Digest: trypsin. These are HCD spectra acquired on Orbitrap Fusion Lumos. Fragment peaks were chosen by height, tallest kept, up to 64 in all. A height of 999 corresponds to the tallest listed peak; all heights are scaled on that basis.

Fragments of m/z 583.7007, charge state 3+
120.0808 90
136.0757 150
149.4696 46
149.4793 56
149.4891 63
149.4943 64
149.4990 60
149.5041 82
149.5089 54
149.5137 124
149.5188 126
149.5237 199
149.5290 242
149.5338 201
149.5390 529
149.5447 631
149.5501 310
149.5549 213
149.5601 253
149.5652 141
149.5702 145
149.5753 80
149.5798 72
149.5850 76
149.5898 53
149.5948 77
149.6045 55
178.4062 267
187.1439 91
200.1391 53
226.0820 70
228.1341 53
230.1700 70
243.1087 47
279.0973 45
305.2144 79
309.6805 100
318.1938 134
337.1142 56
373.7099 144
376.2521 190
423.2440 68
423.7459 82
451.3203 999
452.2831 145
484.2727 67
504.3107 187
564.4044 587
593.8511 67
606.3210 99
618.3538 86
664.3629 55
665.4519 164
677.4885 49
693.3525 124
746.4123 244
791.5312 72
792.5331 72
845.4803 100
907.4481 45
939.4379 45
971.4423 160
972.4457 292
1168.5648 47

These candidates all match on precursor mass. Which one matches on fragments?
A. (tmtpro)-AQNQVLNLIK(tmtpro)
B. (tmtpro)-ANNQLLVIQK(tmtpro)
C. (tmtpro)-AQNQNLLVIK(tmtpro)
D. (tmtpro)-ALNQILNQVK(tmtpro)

It's A: (tmtpro)-AQNQVLNLIK(tmtpro). b and y ions matched: 9 for A, 4 for B, 6 for C and 2 for D.

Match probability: 99%
Peaks accounted for: y1 451.3203 | y2 564.4044 | y3 677.4885 | y4 791.5312 | b1 376.2521 | b2 504.3107 | b3 618.3538 | b4 746.4123 | b5 845.4803 | tag ion 305.2144 | y4 isotope 792.5331